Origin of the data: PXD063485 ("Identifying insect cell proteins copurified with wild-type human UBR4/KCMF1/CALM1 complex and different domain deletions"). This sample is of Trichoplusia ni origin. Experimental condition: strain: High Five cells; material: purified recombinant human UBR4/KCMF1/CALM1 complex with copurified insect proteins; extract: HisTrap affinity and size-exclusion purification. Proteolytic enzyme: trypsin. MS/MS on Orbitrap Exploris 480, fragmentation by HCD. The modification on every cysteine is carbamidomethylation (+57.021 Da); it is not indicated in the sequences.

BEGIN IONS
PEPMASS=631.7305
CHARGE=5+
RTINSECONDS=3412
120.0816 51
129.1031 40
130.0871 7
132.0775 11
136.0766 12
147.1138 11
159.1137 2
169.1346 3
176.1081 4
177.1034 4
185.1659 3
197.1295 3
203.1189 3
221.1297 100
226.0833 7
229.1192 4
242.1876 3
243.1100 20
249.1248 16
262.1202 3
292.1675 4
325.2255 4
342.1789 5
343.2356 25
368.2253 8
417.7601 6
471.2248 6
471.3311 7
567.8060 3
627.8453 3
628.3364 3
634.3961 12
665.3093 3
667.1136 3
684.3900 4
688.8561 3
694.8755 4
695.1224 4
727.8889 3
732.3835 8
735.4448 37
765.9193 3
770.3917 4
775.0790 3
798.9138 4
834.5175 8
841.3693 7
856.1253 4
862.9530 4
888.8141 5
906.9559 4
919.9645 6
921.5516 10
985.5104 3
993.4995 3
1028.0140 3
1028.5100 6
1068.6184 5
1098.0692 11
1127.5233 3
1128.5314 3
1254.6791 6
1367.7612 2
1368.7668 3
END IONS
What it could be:
1. TFNQVEIKPEMIGHYLGEFSVTYKPVK: very strong, 99%
Modifications: none
Theoretical neutral mass: 3153.6209 Da
Precursor mass error: -1.5 ppm
Explained intensity: 82%
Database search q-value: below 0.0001
Protein match: 40S ribosomal protein S15 (LOC113503424, A0A7E5WKH2)
Explained peaks:
120.08	imm. F
129.10	y1-H2O
130.09	y1-NH3
136.08	imm. Y
147.11	y1
169.13	internal PV-CO
197.13	internal PV
221.13	a2
229.12	internal VE
242.19	internal IK
243.11	internal NQ
249.12	b2
262.12	internal FN
292.17	internal YK
325.23	y3-H2O
342.18	internal NQV
343.24	y3
368.23	y6²⁺
417.76	y7²⁺
471.22	internal NQVE
471.33	y4
627.85	y11²⁺
628.34	precursor-NH3⁵⁺
634.40	y5
665.31	internal PEMIGH
684.39	y12²⁺
732.38	y19³⁺
735.44	y6
765.92	y13²⁺
775.08	y20³⁺
834.52	y7
862.95	y15²⁺
888.81	y23³⁺
921.55	y8
1068.62	y9
1098.07	y19²⁺
1254.68	y11
1367.76	y12
1368.77	y12+i